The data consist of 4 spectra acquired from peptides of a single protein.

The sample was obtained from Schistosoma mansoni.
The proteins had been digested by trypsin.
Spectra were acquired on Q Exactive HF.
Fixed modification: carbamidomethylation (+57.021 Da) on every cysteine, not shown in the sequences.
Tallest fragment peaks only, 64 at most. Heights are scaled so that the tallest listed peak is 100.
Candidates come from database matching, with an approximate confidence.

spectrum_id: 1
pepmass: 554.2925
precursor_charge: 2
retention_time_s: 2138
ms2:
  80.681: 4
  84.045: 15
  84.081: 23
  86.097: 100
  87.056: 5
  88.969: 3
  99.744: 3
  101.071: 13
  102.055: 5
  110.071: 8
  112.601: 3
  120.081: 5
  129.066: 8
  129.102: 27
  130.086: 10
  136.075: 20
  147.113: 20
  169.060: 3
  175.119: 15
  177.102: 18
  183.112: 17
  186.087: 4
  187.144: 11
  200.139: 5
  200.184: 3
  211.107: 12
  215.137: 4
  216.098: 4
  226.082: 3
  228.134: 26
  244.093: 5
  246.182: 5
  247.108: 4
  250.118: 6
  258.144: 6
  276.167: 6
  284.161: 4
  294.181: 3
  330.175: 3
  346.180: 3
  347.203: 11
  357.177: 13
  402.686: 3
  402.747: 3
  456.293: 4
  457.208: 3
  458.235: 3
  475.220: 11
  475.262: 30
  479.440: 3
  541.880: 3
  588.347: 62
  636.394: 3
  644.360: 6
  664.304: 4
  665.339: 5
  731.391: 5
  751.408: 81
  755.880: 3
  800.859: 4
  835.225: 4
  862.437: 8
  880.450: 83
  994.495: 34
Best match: LNEYLQATR
Reliability: 99%
Fragment matches: 84.045 is imm(E-H2O), 86.097 is imm(L/I), 87.056 is imm(N), 101.071 is imm(Q), 102.055 is imm(E), 136.075 is imm(Y), 175.119 is y(1)+, 200.139 is a(2)+, 211.107 is b(2)-NH3+, 216.098 is int. NE-CO, 226.082 is int. NE-H2O, 228.134 is b(2)+, 244.093 is int. NE, 276.167 is y(2)+, 330.175 is y(3)-NH3+, 347.203 is y(3)+, 357.177 is b(3)+, 458.235 is y(4)-NH3+, 475.262 is y(4)+, 588.347 is y(5)+, 751.408 is y(6)+, 862.437 is y(7)-H2O+, 880.450 is y(7)+, 994.495 is y(8)+

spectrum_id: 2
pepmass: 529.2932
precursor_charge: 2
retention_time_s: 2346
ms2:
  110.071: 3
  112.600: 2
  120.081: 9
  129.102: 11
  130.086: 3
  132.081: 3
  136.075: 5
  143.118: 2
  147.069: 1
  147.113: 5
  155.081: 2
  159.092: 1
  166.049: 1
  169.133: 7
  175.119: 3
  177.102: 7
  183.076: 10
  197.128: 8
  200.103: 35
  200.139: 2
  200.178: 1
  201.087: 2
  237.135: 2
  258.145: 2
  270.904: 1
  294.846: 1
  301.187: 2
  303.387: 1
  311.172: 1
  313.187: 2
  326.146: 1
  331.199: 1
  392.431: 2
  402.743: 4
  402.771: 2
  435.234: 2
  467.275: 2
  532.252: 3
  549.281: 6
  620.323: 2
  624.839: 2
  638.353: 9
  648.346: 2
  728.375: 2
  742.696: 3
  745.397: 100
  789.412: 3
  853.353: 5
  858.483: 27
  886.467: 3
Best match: AQLPVNPYR
Reliability: 99%
Fragment matches: 136.075 is imm(Y), 169.133 is int. PV-CO, 175.119 is y(1)+, 183.076 is b(2)-NH3+, 197.128 is int. PV, 200.103 is b(2)+, 311.172 is int. PVN, 313.187 is b(3)+, 435.234 is y(3)+, 532.252 is y(4)-NH3+, 549.281 is y(4)+, 648.346 is y(5)+, 728.375 is y(6)-NH3+, 745.397 is y(6)+, 858.483 is y(7)+

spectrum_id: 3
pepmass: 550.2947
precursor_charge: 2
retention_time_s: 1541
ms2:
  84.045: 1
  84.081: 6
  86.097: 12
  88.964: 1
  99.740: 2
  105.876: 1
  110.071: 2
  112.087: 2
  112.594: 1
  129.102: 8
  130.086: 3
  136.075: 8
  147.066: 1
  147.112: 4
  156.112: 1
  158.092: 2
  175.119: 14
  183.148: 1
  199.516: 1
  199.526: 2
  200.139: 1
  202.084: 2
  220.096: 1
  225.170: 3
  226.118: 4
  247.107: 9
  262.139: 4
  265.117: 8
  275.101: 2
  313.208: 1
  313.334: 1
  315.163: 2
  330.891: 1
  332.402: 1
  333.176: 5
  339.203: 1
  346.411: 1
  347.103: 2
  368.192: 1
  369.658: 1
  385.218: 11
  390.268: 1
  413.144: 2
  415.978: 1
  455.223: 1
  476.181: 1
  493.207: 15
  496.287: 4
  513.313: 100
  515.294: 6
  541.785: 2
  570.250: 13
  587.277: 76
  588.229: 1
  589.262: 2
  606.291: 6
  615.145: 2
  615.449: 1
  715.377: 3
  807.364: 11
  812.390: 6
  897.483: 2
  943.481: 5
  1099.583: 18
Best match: RLDSDPQLR
Reliability: 99%
Fragment matches: 84.045 is imm(Q-NH3), 86.097 is imm(L/I), 112.087 is imm(R-NH3), 158.092 is y(1)-NH3+, 175.119 is y(1)+, 226.118 is int. PQ, 339.203 is int. PQL, 368.192 is b(3)-NH3+, 385.218 is b(3)+, 455.223 is b(4)-NH3+, 496.287 is y(4)-NH3+, 513.313 is y(4)+, 541.785 is precursor-NH3++, 570.250 is b(5)-NH3+, 587.277 is b(5)+, 715.377 is y(6)+, 812.390 is b(7)+, 943.481 is y(8)+, 1099.583 is precursor+
Likely co-fragmented peptide: EYSNICADK, charge 2, m/z 550.24; its peaks: 147.112 is y(1)+, 262.139 is y(2)+, 333.176 is y(3)+, 493.207 is y(4)+, 606.291 is y(5)+, 807.364 is y(7)+

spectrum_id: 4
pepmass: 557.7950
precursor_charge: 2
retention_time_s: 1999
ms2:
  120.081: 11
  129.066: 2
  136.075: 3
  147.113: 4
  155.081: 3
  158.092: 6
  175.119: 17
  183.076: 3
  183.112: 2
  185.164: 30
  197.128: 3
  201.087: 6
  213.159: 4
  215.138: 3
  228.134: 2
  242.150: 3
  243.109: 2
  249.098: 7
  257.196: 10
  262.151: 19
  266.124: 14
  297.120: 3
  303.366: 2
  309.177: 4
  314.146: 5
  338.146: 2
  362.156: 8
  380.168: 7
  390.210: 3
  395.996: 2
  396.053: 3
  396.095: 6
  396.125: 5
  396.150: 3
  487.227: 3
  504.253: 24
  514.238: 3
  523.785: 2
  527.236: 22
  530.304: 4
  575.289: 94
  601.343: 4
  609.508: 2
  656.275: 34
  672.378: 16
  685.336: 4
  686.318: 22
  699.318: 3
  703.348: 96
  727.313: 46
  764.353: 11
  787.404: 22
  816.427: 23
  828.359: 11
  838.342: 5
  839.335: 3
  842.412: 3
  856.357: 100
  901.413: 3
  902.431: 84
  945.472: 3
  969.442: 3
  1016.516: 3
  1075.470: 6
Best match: VIDDAANQLR
Reliability: 99%
Fragment matches: 158.092 is y(1)-NH3+, 175.119 is y(1)+, 185.164 is a(2)+, 213.159 is b(2)+, 314.146 is int. ANQ, 530.304 is y(4)+, 601.343 is y(5)+, 672.378 is y(6)+, 787.404 is y(7)+, 902.431 is y(8)+
Likely co-fragmented peptide: HQNFEAEIQANQSR, charge 3, m/z 557.93; its peaks: 262.151 is y(2)+, 266.124 is b(2)+, 380.168 is b(3)+, 390.210 is y(3)+, 504.253 is y(4)+, 527.236 is b(4)+, 575.289 is y(5)+, 656.275 is b(5)+, 703.348 is y(6)+, 727.313 is b(6)+, 816.427 is y(7)+, 856.357 is b(7)+, 945.472 is y(8)+, 969.442 is b(8)+, 1016.516 is y(9)+

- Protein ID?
  RNA helicase (G4V825).

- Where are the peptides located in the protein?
  LNEYLQATR (159-167), RLDSDPQLR (348-356), AQLPVNPYR (363-371), VIDDAANQLR (936-945).

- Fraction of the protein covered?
  3% of the sequence (37 out of 1289 residues).